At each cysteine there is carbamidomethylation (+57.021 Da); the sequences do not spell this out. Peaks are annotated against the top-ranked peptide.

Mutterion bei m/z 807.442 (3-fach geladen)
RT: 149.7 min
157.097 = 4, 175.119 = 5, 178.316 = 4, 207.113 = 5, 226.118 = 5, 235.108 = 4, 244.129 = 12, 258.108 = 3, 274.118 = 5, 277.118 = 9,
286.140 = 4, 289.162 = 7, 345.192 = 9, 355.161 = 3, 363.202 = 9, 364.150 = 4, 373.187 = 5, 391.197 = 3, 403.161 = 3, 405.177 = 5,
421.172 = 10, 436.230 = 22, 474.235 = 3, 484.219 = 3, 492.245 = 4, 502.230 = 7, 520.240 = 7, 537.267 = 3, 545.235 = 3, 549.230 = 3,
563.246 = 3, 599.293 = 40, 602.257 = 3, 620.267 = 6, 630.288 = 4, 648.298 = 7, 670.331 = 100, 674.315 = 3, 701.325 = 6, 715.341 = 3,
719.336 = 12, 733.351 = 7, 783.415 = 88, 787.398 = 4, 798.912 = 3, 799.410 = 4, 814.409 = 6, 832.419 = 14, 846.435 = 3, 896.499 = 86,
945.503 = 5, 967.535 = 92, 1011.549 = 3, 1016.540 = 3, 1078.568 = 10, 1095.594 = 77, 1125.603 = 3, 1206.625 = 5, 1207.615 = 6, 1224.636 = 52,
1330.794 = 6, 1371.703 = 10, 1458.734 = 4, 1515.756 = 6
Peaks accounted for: b(12)-H2O 2+ = 670.331 | y(12) = 1330.794 | y(1) = 175.119 | b(3) = 286.140 | y(19) 2+ = 1125.603 | y(17) 2+ = 1011.549
Leading candidate: VADLYDYLHPAVLQALQHVVR
Confidence in the match: strong
Calculated monoisotopic mass: 2419.3012 Da
Bonds covered: 5 of 20
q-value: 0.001
Residues whose order the peaks leave open: V1-A2, Y5-H9, P10-V20
Likely also present: VGSFEQALIAYFNR (2+, m/z 807.92): b(2) = 157.097 | b(3) = 244.129 | y(2) = 289.162 | b(4) = 391.197 | y(3) = 436.230 | b(5) = 520.240 | y(4) = 599.293 | b(6) = 648.298 | b(7) = 719.336 | y(6) = 783.415 | b(8) = 832.419 | y(7) = 896.499 | b(9) = 945.503 | y(8) = 967.535 | b(10) = 1016.540 | y(9) = 1095.594 | y(10) = 1224.636 | y(11) = 1371.703 | y(12) = 1458.734 | y(13) = 1515.756

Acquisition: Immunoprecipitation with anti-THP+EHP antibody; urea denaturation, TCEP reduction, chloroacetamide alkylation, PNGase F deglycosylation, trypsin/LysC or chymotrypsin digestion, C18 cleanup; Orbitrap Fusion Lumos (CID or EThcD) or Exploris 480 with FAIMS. Experimental condition: organism: Homo sapiens; method: Orbitrap Fusion Lumos, trypsin digest, EThcD. Protease for the digest: trypsin. Note that fragmentation was by HCD.